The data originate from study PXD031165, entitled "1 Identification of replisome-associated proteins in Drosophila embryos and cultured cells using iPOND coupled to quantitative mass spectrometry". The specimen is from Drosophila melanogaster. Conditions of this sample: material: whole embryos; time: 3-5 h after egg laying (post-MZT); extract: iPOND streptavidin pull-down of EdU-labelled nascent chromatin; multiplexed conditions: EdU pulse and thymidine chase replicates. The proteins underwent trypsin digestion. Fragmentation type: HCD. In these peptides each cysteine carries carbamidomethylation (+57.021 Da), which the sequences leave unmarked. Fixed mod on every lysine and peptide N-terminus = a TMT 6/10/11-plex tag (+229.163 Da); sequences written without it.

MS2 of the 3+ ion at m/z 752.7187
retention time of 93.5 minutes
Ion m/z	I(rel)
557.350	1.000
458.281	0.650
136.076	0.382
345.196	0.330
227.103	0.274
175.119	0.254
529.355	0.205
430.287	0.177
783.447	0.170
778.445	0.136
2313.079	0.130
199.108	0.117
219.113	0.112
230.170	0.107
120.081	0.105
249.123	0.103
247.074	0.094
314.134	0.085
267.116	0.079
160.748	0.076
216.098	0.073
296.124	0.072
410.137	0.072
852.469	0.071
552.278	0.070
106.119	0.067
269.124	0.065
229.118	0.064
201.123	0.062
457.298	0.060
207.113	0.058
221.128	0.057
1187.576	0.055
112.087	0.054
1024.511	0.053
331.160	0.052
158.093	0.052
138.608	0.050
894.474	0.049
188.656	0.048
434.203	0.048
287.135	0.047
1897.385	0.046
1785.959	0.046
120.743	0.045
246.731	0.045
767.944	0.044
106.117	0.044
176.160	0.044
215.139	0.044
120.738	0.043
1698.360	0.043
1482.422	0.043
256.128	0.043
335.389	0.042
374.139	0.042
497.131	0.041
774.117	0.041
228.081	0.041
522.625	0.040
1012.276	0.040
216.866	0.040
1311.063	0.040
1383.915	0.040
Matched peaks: 175.119 (y1 +R), 552.278 (y4 +TFE), 778.445 (y6 +LL), 1024.511 (y8 +MD), 1187.576 (y9 +Y), 345.196 (b1 +D), 458.281 (b2 +L), 557.350 (b3 +V), 783.447 (b5 +PE), 158.093 (y1-NH3), 287.135 (y2-NH3), 434.203 (y3-NH3), 852.469 (b6-H2O), 430.287 (a2), 529.355 (a3), 199.108 (internal-PE-CO), 201.123 (internal-DL-CO), 215.139 (internal-LT), 216.098 (internal-SQ), 221.128 (internal-TF-CO), 227.103 (internal-PE), 229.118 (internal-DL), 247.074 (internal-MD), 249.123 (internal-TF), 296.124 (internal-PES-H2O), 314.134 (internal-PES), 410.137 (internal-YMD), 112.087 (R-NH3 immonium), 120.081 (F immonium), 136.076 (Y immonium), 230.170 (tag ion)
Proposed peptide: DLVPESQAYMDLLTFER (confidence 99%)
Mods: only the fixed ones | Chemical formula: C98[13C]4H159N22[15N]O32S | Share of listed intensity explained: 74% | Bond coverage: 9 of 16 | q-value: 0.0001 | From protein: Brahma-associated protein of 60 kDa (Bap60, Q9VYG2) | Position in protein: 141-157 | Protein's organism: Drosophila melanogaster | Stretches of unproven order: P4-E5, S6-A8, M10-D11, T14-E16